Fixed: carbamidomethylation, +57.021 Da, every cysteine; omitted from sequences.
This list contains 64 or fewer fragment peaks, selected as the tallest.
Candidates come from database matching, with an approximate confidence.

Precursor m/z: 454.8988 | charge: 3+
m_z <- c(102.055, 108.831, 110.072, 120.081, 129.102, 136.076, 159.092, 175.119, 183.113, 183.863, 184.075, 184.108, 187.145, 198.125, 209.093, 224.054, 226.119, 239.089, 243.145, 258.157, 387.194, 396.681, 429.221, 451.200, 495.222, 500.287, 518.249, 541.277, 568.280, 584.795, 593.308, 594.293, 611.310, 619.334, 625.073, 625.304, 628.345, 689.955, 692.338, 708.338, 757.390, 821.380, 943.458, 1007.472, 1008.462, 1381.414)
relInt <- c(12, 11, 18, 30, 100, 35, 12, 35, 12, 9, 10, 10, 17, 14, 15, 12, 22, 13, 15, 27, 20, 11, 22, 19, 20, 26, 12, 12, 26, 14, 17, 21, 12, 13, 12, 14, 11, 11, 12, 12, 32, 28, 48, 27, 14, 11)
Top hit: INKWEQIEM(+15.99)R
Certainty: confident, 99%
Mods: oxidation on M9; Calculated monoisotopic mass: 1361.6762 Da; Bonds covered: 7 of 9; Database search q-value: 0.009; Protein: Mitochondrial COX1 translation regulator PET309 (PET309, P32522); Position in protein: 936-945; Organism: Saccharomyces cerevisiae; Measured neutral mass: 1361.675 Da
Peaks accounted for:
* 175.119 = y1 +R
* 451.200 = y3 +EM(+15.99)
* 692.338 = y5 +QI
* 821.380 = y6 +E
* 1007.472 = y7 +W
* 568.280 = y8++ +K
* 625.304 = y9++ +N
* 258.157 = y2-CH4SO
* 628.345 = y5-CH4SO
* 943.458 = y7-CH4SO
* 495.222 = y7-H2O++
* 593.308 = y9-CH4SO++
* 429.221 = internal NKW
* 102.055 = E immonium
* 159.092 = W immonium

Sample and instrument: Taxon: Saccharomyces cerevisiae. Mitochondria solubilised in digitonin for blue-native PAGE slices, or in Laemmli buffer for SDS-PAGE sections; in-gel tryptic digestion; nano-LC C18 reversed phase; Orbitrap Exploris 480, positive mode, data-dependent HCD MS/MS, label-free. Recorded for this sample: material: mitochondria. Protein digestion was performed with trypsin. Instrument: Orbitrap Exploris 480.